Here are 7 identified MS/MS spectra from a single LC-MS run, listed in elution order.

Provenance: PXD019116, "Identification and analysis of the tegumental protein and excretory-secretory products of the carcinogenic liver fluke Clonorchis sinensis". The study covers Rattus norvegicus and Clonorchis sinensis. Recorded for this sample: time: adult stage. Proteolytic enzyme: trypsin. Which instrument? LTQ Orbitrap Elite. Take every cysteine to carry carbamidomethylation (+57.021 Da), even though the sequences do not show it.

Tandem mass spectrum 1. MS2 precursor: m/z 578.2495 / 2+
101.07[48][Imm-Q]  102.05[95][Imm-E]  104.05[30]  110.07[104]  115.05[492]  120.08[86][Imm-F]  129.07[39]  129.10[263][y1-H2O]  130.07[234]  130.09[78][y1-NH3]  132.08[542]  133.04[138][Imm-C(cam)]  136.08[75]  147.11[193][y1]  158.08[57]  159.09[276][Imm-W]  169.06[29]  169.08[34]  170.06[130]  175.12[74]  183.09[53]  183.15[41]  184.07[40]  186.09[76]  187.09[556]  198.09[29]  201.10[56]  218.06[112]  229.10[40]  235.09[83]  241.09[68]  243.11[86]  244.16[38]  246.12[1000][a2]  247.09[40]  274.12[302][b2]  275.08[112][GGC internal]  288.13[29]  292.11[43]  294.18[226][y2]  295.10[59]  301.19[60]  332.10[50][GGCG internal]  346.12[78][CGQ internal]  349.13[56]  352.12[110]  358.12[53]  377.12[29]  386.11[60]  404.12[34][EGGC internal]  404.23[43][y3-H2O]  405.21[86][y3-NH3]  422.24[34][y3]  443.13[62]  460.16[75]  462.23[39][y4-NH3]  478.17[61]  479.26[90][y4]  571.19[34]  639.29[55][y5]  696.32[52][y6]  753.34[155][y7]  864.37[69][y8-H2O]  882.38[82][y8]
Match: SWEGGCGQFK [0.99]
Molecular formula: C50H70N14O16S; Calculated mass: 1154.4815 Da; Precursor mass error: +2.6 ppm; Cleavages seen: 8 of 9; Precursor neutral mass: 1154.484 Da; Residues whose order the peaks leave open: S1-W2

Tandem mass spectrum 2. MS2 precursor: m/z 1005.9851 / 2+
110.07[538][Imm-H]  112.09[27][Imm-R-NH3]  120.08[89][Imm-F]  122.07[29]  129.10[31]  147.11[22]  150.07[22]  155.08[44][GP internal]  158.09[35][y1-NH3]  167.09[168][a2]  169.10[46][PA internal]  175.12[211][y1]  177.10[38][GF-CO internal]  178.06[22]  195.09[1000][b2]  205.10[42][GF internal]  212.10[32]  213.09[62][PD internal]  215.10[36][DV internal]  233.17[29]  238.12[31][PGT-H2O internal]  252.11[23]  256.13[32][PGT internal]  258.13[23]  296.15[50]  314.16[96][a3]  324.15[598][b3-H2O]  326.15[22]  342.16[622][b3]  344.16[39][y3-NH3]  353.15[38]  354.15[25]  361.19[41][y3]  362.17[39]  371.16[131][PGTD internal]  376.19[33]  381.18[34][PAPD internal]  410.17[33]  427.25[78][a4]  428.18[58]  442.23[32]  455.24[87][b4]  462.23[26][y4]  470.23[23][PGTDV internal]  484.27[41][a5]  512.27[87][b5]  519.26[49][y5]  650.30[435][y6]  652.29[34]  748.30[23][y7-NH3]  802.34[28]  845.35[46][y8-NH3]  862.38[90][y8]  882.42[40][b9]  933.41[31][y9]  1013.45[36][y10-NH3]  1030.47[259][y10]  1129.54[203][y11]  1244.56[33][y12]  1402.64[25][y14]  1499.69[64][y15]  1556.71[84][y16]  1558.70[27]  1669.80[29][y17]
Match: HGFLGPGTDVPAPDMGTGER [0.99]
Molecular formula: C86H131N25O29S; Calculated mass: 2009.9265 Da; Precursor mass error: +14.5 ppm; Cleavages seen: 15 of 19; Precursor neutral mass: 2009.956 Da; Residues whose order the peaks leave open: H1-G2, G7-T8, P13-D14, G18-E19

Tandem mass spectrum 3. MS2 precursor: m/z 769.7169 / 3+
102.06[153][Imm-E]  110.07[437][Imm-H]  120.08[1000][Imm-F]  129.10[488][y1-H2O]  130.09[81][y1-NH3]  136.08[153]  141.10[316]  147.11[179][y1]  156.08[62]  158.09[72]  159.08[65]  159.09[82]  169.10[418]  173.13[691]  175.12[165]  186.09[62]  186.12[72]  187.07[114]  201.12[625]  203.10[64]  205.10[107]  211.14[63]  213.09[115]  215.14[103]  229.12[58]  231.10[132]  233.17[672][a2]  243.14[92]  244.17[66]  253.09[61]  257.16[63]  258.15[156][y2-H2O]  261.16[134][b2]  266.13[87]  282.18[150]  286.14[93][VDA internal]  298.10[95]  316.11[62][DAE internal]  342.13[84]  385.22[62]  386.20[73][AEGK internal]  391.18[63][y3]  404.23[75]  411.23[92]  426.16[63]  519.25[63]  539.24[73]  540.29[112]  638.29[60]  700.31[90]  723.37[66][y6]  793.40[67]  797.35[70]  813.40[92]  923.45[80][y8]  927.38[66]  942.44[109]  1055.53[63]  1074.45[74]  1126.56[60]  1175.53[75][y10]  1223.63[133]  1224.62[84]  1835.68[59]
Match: FIETEVDAVKHDAEGKFDEK [0.90]
Molecular formula: C102H155N25O36; Calculated mass: 2306.1067 Da; Precursor mass error: +9.6 ppm; Cleavages seen: 6 of 19; Precursor neutral mass: 2306.129 Da; Residues whose order the peaks leave open: F1-I2, E3-K10, H11-D12, A13-E14, G15-F17, D18-E19

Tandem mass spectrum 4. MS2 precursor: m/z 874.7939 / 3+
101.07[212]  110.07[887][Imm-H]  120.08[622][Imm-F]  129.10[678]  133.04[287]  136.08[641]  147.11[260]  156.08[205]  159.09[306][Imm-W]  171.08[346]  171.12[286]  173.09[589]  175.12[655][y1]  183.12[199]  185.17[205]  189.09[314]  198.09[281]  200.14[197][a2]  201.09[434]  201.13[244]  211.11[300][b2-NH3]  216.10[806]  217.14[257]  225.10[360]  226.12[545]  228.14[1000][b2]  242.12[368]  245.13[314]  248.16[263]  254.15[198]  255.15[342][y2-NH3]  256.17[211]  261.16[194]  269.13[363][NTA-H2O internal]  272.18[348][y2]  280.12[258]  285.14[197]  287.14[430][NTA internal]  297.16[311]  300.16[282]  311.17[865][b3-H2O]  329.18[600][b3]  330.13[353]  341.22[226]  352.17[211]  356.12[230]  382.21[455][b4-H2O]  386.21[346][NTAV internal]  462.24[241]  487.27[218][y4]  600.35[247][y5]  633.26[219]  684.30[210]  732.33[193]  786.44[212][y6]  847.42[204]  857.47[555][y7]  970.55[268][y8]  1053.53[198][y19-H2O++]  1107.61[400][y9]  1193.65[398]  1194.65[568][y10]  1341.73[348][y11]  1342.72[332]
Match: INTAVVGVSTDSHFSHLAWINTPR [0.90]
Molecular formula: C117H180N34O35; Calculated mass: 2621.3350 Da; Precursor mass error: +9.5 ppm; Cleavages seen: 12 of 23; Precursor neutral mass: 2621.360 Da; Residues whose order the peaks leave open: I1-N2, A4-H13, N21-T22

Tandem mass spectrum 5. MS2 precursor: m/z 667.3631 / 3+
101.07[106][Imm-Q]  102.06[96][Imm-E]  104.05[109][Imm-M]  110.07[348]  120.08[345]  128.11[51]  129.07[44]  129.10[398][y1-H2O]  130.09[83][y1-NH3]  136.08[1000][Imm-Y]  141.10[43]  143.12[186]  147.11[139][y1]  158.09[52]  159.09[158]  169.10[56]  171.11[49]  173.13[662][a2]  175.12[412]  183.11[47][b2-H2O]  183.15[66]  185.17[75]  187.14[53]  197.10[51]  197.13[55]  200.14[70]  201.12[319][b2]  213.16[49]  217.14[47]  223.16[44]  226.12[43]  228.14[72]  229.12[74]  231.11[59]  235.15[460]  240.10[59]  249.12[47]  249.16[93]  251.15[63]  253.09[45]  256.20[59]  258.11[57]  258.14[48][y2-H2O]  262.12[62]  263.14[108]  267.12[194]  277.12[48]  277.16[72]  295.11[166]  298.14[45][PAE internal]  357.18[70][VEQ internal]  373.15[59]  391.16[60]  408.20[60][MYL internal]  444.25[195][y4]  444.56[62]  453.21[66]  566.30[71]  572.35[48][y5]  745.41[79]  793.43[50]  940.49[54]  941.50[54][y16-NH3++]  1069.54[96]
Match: TVMYLVEQVTTYKPAEK [0.90]
Molecular formula: C91H146N20O28S; Calculated mass: 1999.0336 Da; Precursor mass error: +16.9 ppm; Cleavages seen: 4 of 16; Precursor neutral mass: 1999.067 Da; Residues whose order the peaks leave open: T1-V2, M3-Y12, P14-E16

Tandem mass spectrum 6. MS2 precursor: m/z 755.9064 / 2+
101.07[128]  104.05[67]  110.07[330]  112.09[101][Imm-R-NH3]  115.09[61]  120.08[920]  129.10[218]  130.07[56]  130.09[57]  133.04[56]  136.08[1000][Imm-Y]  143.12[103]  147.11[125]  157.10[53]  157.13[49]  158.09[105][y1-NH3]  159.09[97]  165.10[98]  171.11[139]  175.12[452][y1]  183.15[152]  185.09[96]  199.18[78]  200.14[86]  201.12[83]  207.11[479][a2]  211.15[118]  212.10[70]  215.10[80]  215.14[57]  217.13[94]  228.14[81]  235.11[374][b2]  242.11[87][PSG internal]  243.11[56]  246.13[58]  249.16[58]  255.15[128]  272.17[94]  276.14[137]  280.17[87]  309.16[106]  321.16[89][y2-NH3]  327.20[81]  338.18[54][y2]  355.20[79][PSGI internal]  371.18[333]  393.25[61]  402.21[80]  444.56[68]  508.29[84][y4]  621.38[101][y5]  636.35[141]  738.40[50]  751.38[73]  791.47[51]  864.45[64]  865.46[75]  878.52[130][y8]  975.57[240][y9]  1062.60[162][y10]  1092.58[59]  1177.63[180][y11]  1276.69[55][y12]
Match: YAVDSPSGILGLYR [0.99]
Molecular formula: C69H107N17O21; Calculated mass: 1509.7827 Da; Precursor mass error: +10.3 ppm; Cleavages seen: 9 of 13; Precursor neutral mass: 1509.798 Da; Residues whose order the peaks leave open: Y1-A2, S7-I9, G11-L12

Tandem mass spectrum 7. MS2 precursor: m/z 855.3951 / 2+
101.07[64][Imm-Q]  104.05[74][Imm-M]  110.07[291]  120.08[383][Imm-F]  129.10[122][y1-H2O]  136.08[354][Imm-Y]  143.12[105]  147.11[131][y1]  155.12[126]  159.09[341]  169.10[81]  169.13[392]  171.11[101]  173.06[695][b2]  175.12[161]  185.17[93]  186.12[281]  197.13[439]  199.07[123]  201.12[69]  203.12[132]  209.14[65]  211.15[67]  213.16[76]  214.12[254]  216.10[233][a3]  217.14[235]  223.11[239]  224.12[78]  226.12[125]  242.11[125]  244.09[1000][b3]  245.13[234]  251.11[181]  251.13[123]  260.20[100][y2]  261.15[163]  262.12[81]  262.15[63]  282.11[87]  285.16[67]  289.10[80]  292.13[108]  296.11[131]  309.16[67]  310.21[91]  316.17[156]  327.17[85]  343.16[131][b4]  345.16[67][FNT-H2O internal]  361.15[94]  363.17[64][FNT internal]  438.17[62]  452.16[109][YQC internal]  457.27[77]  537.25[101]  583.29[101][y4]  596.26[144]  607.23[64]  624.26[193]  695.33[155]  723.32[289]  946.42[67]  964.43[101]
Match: DGAVMFNTYQCYLK [0.90]
Molecular formula: C76H112N18O23S2; Calculated mass: 1708.7589 Da; Precursor mass error: +9.8 ppm; Cleavages seen: 6 of 13; Precursor neutral mass: 1708.776 Da; Residues whose order the peaks leave open: D1-G2, M5-Q10, C11-Y12